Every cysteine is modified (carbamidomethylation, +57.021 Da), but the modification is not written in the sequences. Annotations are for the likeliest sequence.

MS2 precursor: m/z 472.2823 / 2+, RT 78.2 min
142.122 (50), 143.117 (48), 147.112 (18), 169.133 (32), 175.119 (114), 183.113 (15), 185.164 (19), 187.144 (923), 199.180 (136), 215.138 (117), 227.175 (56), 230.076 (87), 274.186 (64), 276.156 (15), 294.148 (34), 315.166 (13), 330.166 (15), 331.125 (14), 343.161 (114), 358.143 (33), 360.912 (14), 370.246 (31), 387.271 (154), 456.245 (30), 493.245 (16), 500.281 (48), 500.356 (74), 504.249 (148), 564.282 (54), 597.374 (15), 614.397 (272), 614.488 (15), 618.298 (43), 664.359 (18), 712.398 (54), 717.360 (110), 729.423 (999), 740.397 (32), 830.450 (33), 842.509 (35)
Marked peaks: 729.423 y6+, 187.144 a2+, 614.397 y5+, 387.271 y3+, 199.180 internal II-CO, 215.138 b2+, 175.119 y1+, 343.161 internal IDN, 230.076 internal DN, 500.356 y4+, 274.186 y2+, 227.175 internal II, 712.398 y6-NH3+, 842.509 y7+, 370.246 y3-NH3+, 456.245 internal IDNI, 330.166 b3+, 597.374 y5-NH3+
Possible peptides:
1. TIDNIIVR [0.99]
Mods: none
Elemental formula: C41H74N12O13
Theoretical neutral mass: 942.5498 Da
Precursor mass error: +0.2 ppm
Share of listed intensity explained: 80%
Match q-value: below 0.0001
Order not fixed by the main ion series: none

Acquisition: Sample details: organism: Bdellovibrio bacteriovorus; material: cells; extract: whole cell extract; method: Q Exactive, HCD, 120 min gradient. Protease used: trypsin. Spectra were acquired by HCD fragmentation.